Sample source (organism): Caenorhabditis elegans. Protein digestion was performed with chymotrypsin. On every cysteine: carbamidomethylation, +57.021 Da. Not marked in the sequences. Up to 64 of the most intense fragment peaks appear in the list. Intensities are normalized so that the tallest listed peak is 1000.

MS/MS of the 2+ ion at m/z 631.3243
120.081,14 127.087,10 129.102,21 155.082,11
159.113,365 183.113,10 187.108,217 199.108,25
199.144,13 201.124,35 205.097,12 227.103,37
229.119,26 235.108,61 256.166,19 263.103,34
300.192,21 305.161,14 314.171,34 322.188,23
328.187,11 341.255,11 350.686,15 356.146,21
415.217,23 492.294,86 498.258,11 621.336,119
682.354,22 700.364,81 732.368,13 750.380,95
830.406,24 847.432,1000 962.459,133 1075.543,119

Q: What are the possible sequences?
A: SVLDPEEGIRF
Assignment confidence: high

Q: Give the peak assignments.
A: 120.081 [immonium F], 159.113 [a2], 187.108 [b2], 199.108 [internal PE-CO], 201.124 [internal LD-CO], 227.103 [internal PE], 229.119 [internal LD], 300.192 [b3], 305.161 [y2-NH3], 322.188 [y2], 328.187 [internal VLD], 356.146 [internal PEE], 415.217 [b4], 492.294 [y4], 621.336 [y5], 682.354 [internal PEEGIR], 732.368 [y6-H2O], 750.380 [y6], 830.406 [y7-NH3], 847.432 [y7], 962.459 [y8], 1075.543 [y9]

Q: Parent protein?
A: Probable citrate synthase, mitochondrial (cts-1, P34575), residues 85 to 95.

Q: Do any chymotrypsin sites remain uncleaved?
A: Uncut after L3; total 1.